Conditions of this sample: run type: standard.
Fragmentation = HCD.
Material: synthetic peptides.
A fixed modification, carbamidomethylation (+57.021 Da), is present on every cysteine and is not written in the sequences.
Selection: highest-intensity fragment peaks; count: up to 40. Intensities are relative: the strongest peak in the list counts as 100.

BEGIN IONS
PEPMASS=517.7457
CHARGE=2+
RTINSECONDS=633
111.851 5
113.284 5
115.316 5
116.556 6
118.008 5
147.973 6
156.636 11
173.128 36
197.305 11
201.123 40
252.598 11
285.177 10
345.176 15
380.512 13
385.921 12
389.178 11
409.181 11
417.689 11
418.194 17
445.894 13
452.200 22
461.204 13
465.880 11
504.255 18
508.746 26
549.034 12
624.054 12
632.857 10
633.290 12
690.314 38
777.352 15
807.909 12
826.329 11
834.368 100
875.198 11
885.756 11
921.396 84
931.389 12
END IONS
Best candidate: LSGSGENTNR (prob. 99%)
Mods: none; Molecular formula: C39H67N15O18; Calculated mass: 1033.4789 Da; Precursor error: -1.9 ppm; Intensity explained: 66%; Bonds covered: 6 of 9; Residues whose order the peaks leave open: N7-R10
Fragment assignments:
173.13: a2
201.12: b2
345.18: b4
389.18: y7 2+
409.18: y8-NH3 2+
417.69: y8 2+
452.20: y9-H2O 2+
461.20: y9 2+
504.26: y4
508.75: prec-H2O 2+
633.29: y5
690.31: y6
777.35: y7
834.37: y8
921.40: y9